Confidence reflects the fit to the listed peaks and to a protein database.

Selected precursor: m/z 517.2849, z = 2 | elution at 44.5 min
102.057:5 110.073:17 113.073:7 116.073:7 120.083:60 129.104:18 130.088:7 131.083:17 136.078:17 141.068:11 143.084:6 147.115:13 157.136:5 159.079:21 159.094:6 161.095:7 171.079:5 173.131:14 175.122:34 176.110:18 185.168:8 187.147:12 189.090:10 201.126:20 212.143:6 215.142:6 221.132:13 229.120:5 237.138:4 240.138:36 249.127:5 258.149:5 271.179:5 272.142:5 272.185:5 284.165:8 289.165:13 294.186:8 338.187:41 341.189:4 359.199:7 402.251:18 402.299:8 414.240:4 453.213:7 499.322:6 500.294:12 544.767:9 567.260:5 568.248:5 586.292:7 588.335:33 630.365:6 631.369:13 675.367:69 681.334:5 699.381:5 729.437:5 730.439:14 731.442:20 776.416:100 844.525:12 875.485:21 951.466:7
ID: GTVTSWLNR
How sure: 0.99
Alternatives: none found
Elemental formula: C45H72N14O14
Calculated monoisotopic mass: 1032.5352 Da
Share of listed intensity explained: 54%
Cleavages seen: 7 of 8
Protein match: Putative lipoprotein (yerH, A0A1D2KNC1)
Annotated peaks:
102.057 5 none
110.073 17 none
113.073 7 none
116.073 7 none
120.083 60 none
129.104 18 none
130.088 7 none
131.083 17 a2
136.078 17 none
141.068 11 b2-H2O
143.084 6 none
147.115 13 none
157.136 5 none
159.079 21 b2
159.094 6 imm(W)
161.095 7 internal TS-CO
171.079 5 internal TS-H2O
173.131 14 internal TV-CO
175.122 34 y1
176.110 18 none
185.168 8 none
187.147 12 none
189.090 10 internal TS
201.126 20 internal TV
212.143 6 none
215.142 6 none
221.132 13 none
229.120 5 none
237.138 4 none
240.138 36 b3-H2O
249.127 5 none
258.149 5 b3
271.179 5 none
272.142 5 y2-NH3
272.185 5 none
284.165 8 none
289.165 13 y2
294.186 8 none
338.187 41 y5++
341.189 4 b4-H2O
359.199 7 b4
402.251 18 y3
402.299 8 none
414.240 4 none
453.213 7 none
499.322 6 none
500.294 12 none
544.767 9 none
567.260 5 none
568.248 5 none
586.292 7 none
588.335 33 y4
630.365 6 none
631.369 13 none
675.367 69 y5
681.334 5 none
699.381 5 none
729.437 5 none
730.439 14 none
731.442 20 none
776.416 100 y6
844.525 12 none
875.485 21 y7
951.466 7 none

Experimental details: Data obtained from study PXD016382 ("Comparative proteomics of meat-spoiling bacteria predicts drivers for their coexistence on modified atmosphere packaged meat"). Experimental condition: material: bacterial cells; medium: meat simulation medium; time: exponential growth phase. The proteins underwent trypsin digestion. The spectra come from Q Exactive HF-X, and fragmentation was by HCD.